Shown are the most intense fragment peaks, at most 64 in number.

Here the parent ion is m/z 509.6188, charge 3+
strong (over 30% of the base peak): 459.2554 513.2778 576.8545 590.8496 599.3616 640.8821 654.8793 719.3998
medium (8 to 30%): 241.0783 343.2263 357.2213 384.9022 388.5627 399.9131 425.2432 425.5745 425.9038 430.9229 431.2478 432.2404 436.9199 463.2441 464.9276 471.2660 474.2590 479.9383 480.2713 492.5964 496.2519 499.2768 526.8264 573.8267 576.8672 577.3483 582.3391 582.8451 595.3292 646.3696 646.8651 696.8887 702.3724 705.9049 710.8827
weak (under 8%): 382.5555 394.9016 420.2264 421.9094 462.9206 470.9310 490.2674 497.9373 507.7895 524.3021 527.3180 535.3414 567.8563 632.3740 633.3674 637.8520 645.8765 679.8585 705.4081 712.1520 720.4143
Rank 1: QIRDLKRAAQQEA (confidence 90%)
Modifications: none
Calculated mass: 1525.8325 Da
Explained intensity: 39%
Protein match: Calcium-binding protein 39 (Cab39, Q06138)
Location: 329-341
Residues whose order the peaks leave open: Q1-D4, L5-Q10
Matched peaks: 496.25 = b4-NH3, 499.28 = y9-NH3++, 507.79 = y9++, 513.28 = b4, 582.34 = b10-NH3++, 582.85 = b10-NH3++ isotope, 590.85 = b10++, 645.88 = b11-H2O++, 646.37 = b11-NH3++, 646.87 = b11-NH3++ isotope, 654.88 = b11++, 710.88 = b12-NH3++, 719.40 = b12++

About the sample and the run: The biological material was derived from Mus musculus. Endogenous peptide extraction from mouse plasma (6 µL equivalent) and organs (400 µg equivalent); timsTOF HT LC-MS with DDA and DIA acquisition; some liver DDA runs compare precursor charge ranges 1-5 and 2-5. Sample conditions: material: kidney; extract: endogenous peptide extract. Data were acquired on peptides that had not been treated with a protease. The measurements were made on timsTOF HT.